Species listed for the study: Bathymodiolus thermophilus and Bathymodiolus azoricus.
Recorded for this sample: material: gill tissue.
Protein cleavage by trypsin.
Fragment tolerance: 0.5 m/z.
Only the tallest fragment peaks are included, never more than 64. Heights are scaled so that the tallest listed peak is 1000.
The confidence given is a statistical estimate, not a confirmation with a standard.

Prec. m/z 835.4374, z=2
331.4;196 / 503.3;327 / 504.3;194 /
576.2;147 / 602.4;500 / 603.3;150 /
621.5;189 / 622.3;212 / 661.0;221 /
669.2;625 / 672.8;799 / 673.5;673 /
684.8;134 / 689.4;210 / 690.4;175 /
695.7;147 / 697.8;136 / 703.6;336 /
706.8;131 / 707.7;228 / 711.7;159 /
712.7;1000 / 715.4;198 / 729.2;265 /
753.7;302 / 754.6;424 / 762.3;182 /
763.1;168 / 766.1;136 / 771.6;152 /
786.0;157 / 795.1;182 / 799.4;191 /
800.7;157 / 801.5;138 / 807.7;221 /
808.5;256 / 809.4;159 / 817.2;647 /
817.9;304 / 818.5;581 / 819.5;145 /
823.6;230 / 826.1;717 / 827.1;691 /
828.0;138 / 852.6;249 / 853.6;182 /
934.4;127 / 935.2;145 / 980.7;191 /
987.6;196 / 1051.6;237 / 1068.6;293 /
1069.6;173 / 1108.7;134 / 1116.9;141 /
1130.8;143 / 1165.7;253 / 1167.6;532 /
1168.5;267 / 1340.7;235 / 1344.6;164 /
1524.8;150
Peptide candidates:
1. FVSGNGGAQHIVGDALK - firm, 99%
Mods: none | Precursor mass error: +1.1 ppm | Bonds covered: 11 of 16 | Order taken from the database: F1-V2, G4-N5, G13-D14, A15-K17
Ion assignments: 331.4 = y3, 503.3 = y5, 602.4 = y6, 715.4 = y7, 852.6 = y8, 980.7 = y9, 1051.6 = y10, 1108.7 = y11, 1165.7 = y12, 669.2 = y14 2+, 712.7 = y15 2+, 818.5 = b9, 1068.6 = b11, 1167.6 = b12, 703.6 = y15-H2O 2+, 826.1 = parent-H2O 2+, 603.3 = y6 13C, 819.5 = b9 13C, 1069.6 = b11 13C, 1168.5 = b12 13C